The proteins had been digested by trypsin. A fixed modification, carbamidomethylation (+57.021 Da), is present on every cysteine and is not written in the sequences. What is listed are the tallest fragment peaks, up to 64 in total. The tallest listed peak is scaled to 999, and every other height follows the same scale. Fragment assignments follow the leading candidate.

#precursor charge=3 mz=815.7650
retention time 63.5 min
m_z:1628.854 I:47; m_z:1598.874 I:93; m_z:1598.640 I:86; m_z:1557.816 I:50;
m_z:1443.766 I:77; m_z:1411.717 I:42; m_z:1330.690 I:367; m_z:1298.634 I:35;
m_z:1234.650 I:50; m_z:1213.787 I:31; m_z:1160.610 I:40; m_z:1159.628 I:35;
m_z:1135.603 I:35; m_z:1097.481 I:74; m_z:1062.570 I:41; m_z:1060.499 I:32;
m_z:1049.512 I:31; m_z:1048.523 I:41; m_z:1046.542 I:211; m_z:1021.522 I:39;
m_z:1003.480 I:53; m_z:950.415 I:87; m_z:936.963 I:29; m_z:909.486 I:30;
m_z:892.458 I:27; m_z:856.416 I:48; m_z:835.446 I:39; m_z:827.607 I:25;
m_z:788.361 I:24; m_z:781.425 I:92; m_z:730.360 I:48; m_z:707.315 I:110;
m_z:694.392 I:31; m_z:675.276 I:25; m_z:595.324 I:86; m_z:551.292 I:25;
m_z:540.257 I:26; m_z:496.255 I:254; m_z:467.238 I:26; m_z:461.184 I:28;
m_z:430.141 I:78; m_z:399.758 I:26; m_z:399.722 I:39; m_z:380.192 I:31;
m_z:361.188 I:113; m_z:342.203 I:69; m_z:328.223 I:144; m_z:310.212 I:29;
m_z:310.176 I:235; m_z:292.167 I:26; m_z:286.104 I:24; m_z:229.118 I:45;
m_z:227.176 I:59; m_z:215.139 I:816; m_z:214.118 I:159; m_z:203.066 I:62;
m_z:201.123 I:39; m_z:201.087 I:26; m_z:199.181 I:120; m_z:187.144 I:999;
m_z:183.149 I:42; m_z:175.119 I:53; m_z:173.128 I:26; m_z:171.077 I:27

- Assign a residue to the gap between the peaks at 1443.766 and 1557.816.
  The gap amounts to 114.050; the matching residue is asparagine (N) at residue mass 114.043.

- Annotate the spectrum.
  187.144 a2
199.181 int LI-CO
201.123 int LD-CO
215.139 b2
227.176 int LI
229.118 int LD
292.167 y2-H2O
310.176 y2
310.212 b3-H2O
328.223 b3
342.203 int ILD
496.255 y3
595.324 y4
694.392 y5
781.425 y6
892.458 y7-NH3
909.486 y7
936.963 y16-NH3 2+
1046.542 y8
1159.628 y9
1330.690 y11
1443.766 y12
1557.816 y13
1628.854 y14

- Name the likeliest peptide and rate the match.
  TLILDCTANLGNLHQSVVWYK
Reliability: 0.90

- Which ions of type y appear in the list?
  y2, y3, y4, y5, y6, y7, y8, y9, y11, y12, y13 and y14.